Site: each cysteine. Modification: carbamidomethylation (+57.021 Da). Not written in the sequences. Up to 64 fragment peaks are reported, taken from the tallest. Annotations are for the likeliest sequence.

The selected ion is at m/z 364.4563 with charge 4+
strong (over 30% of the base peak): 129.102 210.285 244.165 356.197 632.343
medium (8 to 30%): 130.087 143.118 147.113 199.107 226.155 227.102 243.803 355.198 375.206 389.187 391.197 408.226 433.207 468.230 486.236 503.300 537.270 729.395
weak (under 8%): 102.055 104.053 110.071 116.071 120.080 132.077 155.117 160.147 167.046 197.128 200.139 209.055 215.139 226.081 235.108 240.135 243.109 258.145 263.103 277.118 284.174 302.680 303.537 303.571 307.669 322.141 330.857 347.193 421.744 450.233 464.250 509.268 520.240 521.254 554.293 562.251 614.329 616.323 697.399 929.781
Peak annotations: 102.055 imm. E | 104.053 imm. M | 129.102 y1-H2O | 130.087 y1-NH3 | 147.113 y1 | 226.081 b2-NH3 | 226.155 y2-H2O | 243.109 b2 | 243.803 y6 3+ | 244.165 y2 | 307.669 y5-H2O 2+ | 355.198 b6-NH3 2+ | 356.197 b3 | 375.206 y3 | 389.187 internal EKM | 421.744 y7 2+ | 486.236 internal PEKM | 503.300 y4 | 614.329 y5-H2O | 632.343 y5 | 729.395 y6
Top candidate: NQLKELPEKMPK
Match confidence: 0.99
Lower-ranked matches: none close
Elemental formula: C64H111N17O19S | Theoretical neutral mass: 1453.7963 Da | Precursor error: -0.1 ppm | Explained intensity: 60% | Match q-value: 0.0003 | Source protein: Decorin (DCN, P07585) | Position in protein: 139-150 | Neutral mass: 1453.796 Da | Order taken from the database: N1-Q2, K4-E5

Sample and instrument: Sample species: Homo sapiens. Leaflets washed, sequential 0.5 M NaCl then 4 M GuHCl extraction; deglycosylation with PNGase F in H2 18O, reduction, alkylation, trypsin digestion, C18 cleanup; nanoLC-MS/MS data-dependent acquisition on Q Exactive HF. Sample conditions: material: aortic valve leaflet; extract: 4 M guanidine hydrochloride extract (core matrisome), deglycosylated. The protease used was trypsin. Fragment spectra were generated by HCD and measured on Q Exactive HF.